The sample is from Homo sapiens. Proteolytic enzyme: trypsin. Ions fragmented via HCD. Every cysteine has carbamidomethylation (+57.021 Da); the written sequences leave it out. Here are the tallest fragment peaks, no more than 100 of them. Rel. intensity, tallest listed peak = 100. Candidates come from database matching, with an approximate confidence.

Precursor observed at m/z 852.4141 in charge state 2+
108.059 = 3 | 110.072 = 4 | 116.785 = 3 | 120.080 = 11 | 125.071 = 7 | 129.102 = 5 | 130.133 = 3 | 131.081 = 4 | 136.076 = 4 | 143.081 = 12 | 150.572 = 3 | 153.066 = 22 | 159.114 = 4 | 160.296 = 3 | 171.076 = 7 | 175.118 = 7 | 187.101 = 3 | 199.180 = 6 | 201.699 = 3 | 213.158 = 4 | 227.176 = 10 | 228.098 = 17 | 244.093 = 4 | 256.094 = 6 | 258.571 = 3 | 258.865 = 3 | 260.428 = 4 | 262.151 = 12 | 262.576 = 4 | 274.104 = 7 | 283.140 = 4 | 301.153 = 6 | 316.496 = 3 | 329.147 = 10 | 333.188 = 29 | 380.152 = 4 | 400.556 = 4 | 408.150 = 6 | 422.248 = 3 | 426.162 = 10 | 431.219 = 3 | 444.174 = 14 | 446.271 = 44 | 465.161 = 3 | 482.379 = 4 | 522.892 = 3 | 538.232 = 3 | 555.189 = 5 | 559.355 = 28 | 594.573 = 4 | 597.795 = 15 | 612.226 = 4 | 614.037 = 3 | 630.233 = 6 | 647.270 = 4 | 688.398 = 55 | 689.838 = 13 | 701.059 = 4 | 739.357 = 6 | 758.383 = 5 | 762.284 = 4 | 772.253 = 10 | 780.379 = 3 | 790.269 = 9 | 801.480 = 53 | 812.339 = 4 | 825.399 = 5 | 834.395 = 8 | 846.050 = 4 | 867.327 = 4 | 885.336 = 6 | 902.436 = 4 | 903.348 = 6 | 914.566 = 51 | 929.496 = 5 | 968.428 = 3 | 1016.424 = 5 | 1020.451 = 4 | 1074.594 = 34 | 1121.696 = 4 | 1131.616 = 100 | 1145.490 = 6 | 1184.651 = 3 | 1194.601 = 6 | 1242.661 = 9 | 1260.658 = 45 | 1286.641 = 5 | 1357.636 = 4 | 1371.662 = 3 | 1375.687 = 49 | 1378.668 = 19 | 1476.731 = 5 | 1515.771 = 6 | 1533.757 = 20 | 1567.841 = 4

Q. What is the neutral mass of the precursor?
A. Take the m/z, subtract 1.00728, multiply what remains by 2, and you get 1702.814 Da.

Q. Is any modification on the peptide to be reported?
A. Yes, the following: acetylation on the N-terminus.

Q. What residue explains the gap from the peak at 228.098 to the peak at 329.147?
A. Observed 101.049, residue mass 101.048, matched to threonine (T).

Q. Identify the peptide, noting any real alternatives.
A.
  [Acetyl]-GAGTDEGCLIEILASR [firm]

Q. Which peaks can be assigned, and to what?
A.
* 1131.616 = y10
* 688.398 = y6
* 801.480 = y7
* 914.566 = y8
* 1375.687 = y12
* 1260.658 = y11
* 446.271 = y4
* 1074.594 = y9
* 333.188 = y3
* 559.355 = y5
* 153.066 = b2-H2O
* 1533.757 = y14
* 228.098 = b3
* 444.174 = b5
* 143.081 = a2
* 262.151 = y2
* 426.162 = b5-H2O
* 329.147 = b4
* 227.176 = internal LI
* 772.253 = b8-H2O
* 1242.661 = y11-H2O
* 790.269 = b8
* 171.076 = b2
* 274.104 = internal GTD
* 175.118 = y1
* 903.348 = b9
* 199.180 = internal LI-CO
* 885.336 = b9-H2O
* 301.153 = a4
* 256.094 = internal GTD-H2O
* 1145.490 = b11
* 630.233 = b7
* 1476.731 = y13
* 1016.424 = b10
* 758.383 = y14-H2O²⁺
* 612.226 = b7-H2O

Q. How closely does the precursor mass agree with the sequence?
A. Since the calculated m/z is 852.4171, the error works out to -3.5 ppm.

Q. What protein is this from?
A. Annexin A4 (ANXA4, P09525), residues 101 to 116.